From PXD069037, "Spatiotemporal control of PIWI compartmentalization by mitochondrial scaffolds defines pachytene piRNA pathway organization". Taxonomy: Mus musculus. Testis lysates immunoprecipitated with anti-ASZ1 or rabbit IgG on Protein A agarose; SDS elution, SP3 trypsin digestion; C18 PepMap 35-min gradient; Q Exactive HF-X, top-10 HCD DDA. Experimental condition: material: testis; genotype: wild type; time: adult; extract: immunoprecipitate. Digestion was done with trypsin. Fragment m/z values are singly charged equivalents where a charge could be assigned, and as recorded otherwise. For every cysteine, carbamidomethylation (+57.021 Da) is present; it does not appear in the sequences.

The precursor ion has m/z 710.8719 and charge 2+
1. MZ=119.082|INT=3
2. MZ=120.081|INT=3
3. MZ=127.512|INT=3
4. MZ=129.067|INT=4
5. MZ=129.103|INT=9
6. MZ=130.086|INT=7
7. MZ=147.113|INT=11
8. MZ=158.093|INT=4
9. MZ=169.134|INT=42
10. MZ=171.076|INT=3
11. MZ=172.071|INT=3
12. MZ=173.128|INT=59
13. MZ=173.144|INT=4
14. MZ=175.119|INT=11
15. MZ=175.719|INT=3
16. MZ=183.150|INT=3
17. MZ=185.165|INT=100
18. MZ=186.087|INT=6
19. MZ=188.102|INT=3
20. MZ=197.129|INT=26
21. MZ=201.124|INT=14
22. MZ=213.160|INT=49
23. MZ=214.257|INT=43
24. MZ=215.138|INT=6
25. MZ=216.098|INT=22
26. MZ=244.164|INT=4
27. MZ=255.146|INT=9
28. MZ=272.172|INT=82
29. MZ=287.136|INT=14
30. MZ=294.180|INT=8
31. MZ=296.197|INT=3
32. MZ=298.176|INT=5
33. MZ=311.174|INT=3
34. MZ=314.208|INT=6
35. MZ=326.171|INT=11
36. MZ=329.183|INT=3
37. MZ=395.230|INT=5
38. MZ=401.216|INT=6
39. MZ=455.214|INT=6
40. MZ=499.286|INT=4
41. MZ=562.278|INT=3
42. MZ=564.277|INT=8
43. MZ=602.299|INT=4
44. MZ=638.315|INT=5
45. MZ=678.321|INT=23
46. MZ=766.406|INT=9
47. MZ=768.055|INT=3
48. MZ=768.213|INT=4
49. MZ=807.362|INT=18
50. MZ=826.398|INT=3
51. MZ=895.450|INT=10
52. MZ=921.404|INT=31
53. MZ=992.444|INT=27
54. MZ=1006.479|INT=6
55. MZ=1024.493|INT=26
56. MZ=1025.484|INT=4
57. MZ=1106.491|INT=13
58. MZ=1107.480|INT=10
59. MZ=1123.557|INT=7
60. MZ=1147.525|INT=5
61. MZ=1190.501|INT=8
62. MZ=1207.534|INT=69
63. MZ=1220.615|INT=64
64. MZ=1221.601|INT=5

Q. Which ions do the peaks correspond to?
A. 147.113 [y1], 294.180 [y2], 395.230 [y3], 638.315 [y5], 766.406 [y6], 895.450 [y7], 1024.493 [y8], 1123.557 [y9], 562.278 [y9++], 1220.615 [y10], 201.124 [b2], 298.176 [b3], 564.277 [b10++], 129.103 [y1-H2O], 130.086 [y1-NH3], 1006.479 [y8-H2O], 602.299 [y10-NH3++], 173.128 [a2], 326.171 [internal PVE], 455.214 [internal PVEE], 120.081 [immonium F]

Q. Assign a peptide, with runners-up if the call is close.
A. SLPVEEKNETFK
Posterior probability: 99%